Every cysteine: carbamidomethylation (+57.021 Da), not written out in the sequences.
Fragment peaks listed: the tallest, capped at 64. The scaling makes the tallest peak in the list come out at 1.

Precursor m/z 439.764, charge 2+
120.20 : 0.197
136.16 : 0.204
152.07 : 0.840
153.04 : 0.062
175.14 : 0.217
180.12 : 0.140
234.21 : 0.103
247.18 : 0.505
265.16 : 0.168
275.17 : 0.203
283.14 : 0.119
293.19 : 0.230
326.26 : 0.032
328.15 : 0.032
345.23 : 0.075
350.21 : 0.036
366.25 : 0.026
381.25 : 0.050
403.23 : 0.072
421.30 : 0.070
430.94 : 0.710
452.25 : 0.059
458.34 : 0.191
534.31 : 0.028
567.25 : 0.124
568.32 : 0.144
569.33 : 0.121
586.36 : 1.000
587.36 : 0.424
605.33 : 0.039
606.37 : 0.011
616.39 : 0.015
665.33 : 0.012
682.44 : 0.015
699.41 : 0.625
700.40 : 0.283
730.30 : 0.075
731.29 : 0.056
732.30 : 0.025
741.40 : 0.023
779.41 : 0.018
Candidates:
#1 (ac)-HLQLAVR 75%
#2 (ac)-HIQLAVR 15%
Annotation (first sequence):
  152.07 a1
  175.14 y1
  180.12 b1
  265.16 a2
  275.17 b2-H2O
  293.19 b2
  328.15 y3-NH3
  345.23 y3
  350.21 y6++
  403.23 b3-H2O
  421.30 b3
  430.94 p-H2O++
  458.34 y4
  534.31 b4
  586.36 y5
  587.36 y5 isotope
  605.33 b5
  606.37 b5 isotope
  682.44 y6-NH3
  699.41 y6
  700.40 y6 isotope

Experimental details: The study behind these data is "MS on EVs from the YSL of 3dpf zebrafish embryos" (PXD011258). The sample derives from Danio rerio. Sample conditions: material: extracellular vesicles. Protease used: trypsin. Mass spectrometer: LTQ Orbitrap. Fragmentation method: HCD. Fragments were measured at unit resolution, so match them within 0.5 m/z.